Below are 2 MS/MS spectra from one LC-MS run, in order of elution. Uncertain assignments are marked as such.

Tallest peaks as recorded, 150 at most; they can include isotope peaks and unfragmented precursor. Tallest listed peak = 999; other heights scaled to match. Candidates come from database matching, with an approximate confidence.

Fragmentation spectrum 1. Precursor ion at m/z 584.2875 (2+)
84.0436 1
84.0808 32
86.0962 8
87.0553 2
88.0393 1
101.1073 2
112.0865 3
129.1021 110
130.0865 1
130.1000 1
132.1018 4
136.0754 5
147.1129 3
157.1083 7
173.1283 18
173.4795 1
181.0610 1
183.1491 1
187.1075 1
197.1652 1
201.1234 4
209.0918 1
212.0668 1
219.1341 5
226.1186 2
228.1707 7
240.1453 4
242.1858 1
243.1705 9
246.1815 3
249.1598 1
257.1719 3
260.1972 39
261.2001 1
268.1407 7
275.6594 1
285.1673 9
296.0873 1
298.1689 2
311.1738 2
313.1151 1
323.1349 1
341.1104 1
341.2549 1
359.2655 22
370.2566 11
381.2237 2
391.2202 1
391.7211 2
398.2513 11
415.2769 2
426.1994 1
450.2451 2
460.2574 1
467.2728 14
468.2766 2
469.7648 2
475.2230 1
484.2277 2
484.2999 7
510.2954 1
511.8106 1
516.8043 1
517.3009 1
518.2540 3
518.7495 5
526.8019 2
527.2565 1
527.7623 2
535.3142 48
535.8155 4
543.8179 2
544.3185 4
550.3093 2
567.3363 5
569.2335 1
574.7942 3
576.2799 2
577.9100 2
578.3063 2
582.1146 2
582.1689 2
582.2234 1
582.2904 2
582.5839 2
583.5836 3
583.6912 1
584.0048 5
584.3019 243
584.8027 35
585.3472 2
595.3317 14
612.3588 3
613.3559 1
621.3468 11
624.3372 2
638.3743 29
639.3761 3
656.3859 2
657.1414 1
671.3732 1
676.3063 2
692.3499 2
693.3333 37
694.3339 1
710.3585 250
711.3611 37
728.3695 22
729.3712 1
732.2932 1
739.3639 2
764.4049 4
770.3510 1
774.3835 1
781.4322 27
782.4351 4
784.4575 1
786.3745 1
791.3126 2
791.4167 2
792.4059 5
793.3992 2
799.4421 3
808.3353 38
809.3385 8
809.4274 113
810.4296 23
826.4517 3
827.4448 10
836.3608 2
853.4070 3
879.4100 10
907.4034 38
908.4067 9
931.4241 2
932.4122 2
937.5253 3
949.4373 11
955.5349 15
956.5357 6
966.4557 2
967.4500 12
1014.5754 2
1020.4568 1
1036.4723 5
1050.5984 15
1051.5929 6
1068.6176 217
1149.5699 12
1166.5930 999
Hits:
- SLNNDNKYSL (tentative, 60%)
Peak labels: 84.08 K-NH3 immonium; 86.10 L/I immonium; 87.06 N immonium; 88.04 D immonium; 101.11 K immonium; 132.10 y1; 136.08 Y immonium; 173.13 a2; 201.12 b2; 219.13 y2; 475.22 b8(2+); 484.23 y8(2+); 510.30 y4; 624.34 y5; 739.36 y6; 786.37 b7; 853.41 y7; 931.42 b8-H2O; 932.41 b8-NH3; 949.44 b8; 967.45 y8; 1036.47 b9

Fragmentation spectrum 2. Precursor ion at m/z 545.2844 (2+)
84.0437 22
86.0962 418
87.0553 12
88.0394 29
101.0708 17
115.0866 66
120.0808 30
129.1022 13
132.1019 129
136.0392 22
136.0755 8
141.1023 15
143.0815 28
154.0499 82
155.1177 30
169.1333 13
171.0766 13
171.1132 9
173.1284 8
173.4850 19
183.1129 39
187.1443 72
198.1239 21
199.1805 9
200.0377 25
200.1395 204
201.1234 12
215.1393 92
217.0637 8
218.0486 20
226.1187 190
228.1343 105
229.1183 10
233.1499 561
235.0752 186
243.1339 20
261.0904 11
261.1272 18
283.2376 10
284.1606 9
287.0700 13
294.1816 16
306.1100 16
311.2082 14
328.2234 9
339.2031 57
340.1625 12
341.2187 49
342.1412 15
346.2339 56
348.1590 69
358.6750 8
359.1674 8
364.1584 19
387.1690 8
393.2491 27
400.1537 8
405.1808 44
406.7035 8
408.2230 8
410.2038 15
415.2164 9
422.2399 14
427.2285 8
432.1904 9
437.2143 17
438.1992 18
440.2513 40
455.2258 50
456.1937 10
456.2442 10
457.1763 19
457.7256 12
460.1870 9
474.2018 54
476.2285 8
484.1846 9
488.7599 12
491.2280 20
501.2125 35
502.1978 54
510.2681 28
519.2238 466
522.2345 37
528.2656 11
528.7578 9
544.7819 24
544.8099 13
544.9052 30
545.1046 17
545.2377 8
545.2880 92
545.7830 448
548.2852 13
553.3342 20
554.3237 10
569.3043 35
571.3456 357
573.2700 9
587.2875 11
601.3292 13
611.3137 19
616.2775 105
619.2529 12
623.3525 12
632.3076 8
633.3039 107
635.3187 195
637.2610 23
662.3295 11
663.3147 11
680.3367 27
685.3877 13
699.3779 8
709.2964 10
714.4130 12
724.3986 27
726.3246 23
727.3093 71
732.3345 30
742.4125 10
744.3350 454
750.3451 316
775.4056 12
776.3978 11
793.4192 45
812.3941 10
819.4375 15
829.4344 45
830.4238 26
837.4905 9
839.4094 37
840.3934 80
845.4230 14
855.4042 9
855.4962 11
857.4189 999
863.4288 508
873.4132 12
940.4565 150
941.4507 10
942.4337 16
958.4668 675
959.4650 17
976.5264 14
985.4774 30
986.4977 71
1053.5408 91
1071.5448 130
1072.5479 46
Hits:
- SM(+15.99)LGNPQITL (firm, 99%)
Formula: C46H80N12O16S
Theoretical neutral mass: 1088.5536 Da
Protein: Cholesterol transporter ABCA5 (ABCA5, Q8WWZ7)
Residues: 1446-1455
Species: Homo sapiens
Peak labels: 84.04 Q-NH3 immonium; 86.10 L/I immonium; 87.06 N immonium; 101.07 Q immonium; 132.10 y1; 171.08 b2-CH4SO; 171.11 internal LG; 198.12 internal PQ-CO; 215.14 y2-H2O; 217.06 b2-H2O; 226.12 internal PQ; 233.15 y2; 235.08 b2; 261.13 internal M(+15.99)L; 284.16 b3-CH4SO; 328.22 y3-H2O; 339.20 internal PQI; 340.16 internal NPQ; 346.23 y3; 348.16 b3; 387.17 b4-H2O; 405.18 b4; 432.19 internal M(+15.99)LGN; 440.25 internal PQIT; 455.23 b5-CH4SO; 491.23 a5; 501.21 b5-H2O; 502.20 b5-NH3; 519.22 b5; 545.29 parent(2+); 553.33 y5-H2O; 554.32 y5-NH3; 571.35 y5; 616.28 b6; 680.34 b7-CH4SO; 685.39 y6; 724.40 y7-H2O; 726.32 b7-H2O; 727.31 b7-NH3; 742.41 y7; 744.34 b7; 793.42 b8-CH4SO; 837.49 y8-H2O; 839.41 b8-H2O; 840.39 b8-NH3; 855.50 y8; 857.42 b8; 940.46 b9-H2O; 958.47 b9
Likely interfering peptide: NLLDSRMEI, 2+, precursor 545.78. Ions: 228.13 b2; 341.22 b3; 456.24 b4; 548.29 y4; 635.32 y5; 699.38 b6; 750.35 y6; 830.42 b7; 863.43 y7; 959.47 b8

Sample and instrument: This one is from Homo sapiens. Conditions of this sample: run type: fraction series; strain: SK-N-MC expressing HLA-A*02:01; material: cells; health: Ewing sarcoma; treatment: untreated; extract: HLA class I peptides (bb7.2 immunoprecipitation); fraction: 5. The spectra come from peptides that were not subjected to protease digestion. Spectra were acquired on Orbitrap Fusion.